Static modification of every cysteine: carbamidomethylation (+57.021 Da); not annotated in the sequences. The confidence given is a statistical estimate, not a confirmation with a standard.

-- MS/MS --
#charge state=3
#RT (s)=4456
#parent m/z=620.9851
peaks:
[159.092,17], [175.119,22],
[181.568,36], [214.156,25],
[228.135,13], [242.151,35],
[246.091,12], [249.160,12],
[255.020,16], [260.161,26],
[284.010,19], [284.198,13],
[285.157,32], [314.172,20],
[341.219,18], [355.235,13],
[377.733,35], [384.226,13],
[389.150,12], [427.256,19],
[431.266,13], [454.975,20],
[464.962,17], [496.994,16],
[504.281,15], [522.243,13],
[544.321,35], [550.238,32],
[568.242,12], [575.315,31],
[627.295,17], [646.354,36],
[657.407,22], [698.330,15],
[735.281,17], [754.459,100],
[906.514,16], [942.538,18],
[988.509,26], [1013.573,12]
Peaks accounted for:
y1 +R: 175.119
y5: 544.321
y6 +L: 657.407
y7 +P: 754.459
y7^2+: 377.733
y9 +ST: 942.538
y10 +A: 1013.573
b2 +MN: 246.091
b6: 735.281
internal-LCD: 389.150
Top candidate: MNTLCDIASTPLANIAR
Chance of being right: 99%
PTMs: only the fixed ones | Elemental formula: C77H133N23O26S2 | Intensity explained: 32% | Bond coverage: 8 of 16 | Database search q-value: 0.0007 | Source protein: Probable ATP-dependent RNA helicase DHR1 (ECM16, Q04217) | Species: Saccharomyces cerevisiae | Precursor neutral mass: 1859.933 Da

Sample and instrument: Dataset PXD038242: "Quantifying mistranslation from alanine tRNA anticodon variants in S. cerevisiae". Organism(s): Saccharomyces cerevisiae. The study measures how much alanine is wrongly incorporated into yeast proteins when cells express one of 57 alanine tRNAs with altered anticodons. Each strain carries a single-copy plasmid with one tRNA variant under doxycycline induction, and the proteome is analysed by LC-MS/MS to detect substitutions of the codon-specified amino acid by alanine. The protein sample was treated with trypsin for digestion. Precursors were fragmented using HCD; instrument: Orbitrap Eclipse.